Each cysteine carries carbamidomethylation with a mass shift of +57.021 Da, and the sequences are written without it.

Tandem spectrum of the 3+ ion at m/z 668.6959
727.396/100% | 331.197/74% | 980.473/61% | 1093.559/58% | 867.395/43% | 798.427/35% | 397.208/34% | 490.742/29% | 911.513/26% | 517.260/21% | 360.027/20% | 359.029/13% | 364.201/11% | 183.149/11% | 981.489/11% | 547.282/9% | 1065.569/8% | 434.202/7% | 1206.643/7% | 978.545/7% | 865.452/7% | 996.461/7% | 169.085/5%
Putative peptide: DPARPNSELLLAPLADPSK (probable)
PTMs: none | Molecular formula: C88H146N24O29 | Explained intensity: 87% | Source protein: Prolyl endopeptidase (CHLRE_17g697650v5, A0A2K3CNQ9) | Protein positions: 405-423 | Protein's organism: Chlamydomonas reinhardtii | Observed mass: 2003.066 Da
Labelled peaks: {"727.396": "y7", "331.197": "y3", "980.473": "b9", "1093.559": "b10", "867.395": "b8", "798.427": "y8", "397.208": "internal-PLAD", "490.742": "b9^2+", "911.513": "y9", "517.260": "y5", "364.201": "y7^2+", "547.282": "b10^2+", "1065.569": "a10", "434.202": "b8^2+", "1206.643": "b11"}

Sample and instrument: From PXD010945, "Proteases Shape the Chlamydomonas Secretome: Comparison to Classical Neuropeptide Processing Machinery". Sample species: Chlamydomonas reinhardtii. Experimental condition: material: soluble secretome of mating gametes; extract: SDS-PAGE gel slice, tryptic digest. Proteins were subjected to digestion with trypsin. The experiment used Orbitrap Fusion as its mass spectrometer.